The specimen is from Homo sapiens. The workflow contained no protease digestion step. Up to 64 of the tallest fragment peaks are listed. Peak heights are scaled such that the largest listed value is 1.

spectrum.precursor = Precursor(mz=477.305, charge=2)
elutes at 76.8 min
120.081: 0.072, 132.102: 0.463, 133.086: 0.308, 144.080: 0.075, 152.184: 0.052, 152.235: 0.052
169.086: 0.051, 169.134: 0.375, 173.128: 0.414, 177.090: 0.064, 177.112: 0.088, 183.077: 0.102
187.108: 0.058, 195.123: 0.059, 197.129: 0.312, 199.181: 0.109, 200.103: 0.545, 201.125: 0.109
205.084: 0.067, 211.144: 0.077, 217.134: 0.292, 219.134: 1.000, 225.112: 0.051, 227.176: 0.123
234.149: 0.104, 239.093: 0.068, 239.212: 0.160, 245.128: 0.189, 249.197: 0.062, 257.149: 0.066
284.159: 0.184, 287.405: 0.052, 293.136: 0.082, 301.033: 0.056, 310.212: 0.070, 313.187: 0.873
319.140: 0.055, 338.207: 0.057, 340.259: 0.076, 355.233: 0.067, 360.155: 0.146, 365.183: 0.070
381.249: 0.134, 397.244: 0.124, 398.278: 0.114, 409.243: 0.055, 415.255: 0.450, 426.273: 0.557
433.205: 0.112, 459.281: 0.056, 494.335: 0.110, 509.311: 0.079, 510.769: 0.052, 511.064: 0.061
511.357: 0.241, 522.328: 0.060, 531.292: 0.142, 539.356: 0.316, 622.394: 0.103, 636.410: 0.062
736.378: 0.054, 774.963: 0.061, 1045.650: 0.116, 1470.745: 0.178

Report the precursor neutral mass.
952.595 Da. Working: subtract the proton mass 1.00728 from the m/z, then multiply by 2.

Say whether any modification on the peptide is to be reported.
No modification to report.

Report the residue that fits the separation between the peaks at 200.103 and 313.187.
Spacing 113.084 -> leucine or isoleucine (L/I), residue mass 113.084.

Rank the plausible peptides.
AQLLLPVSI, 0.99

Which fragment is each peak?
{"y(1)": 132.102, "internal-PV-28": 169.134, "b(2)-17": 183.077, "internal-VS": 187.108, "internal-PV": 197.129, "internal-LL-28": 199.181, "b(2)": 200.103, "y(2)-18": 201.125, "internal-LP": 211.144, "y(2)": 219.134, "internal-LL": 227.176, "internal-PVS": 284.159, "internal-LPV": 310.212, "b(3)": 313.187, "internal-LLL": 340.259, "internal-QLL": 355.233, "y(4)-18": 397.244, "a(4)": 398.278, "b(4)-17": 409.243, "y(4)": 415.255, "b(4)": 426.273, "a(5)": 511.357, "b(5)-17": 522.328, "b(5)": 539.356, "b(6)": 636.410}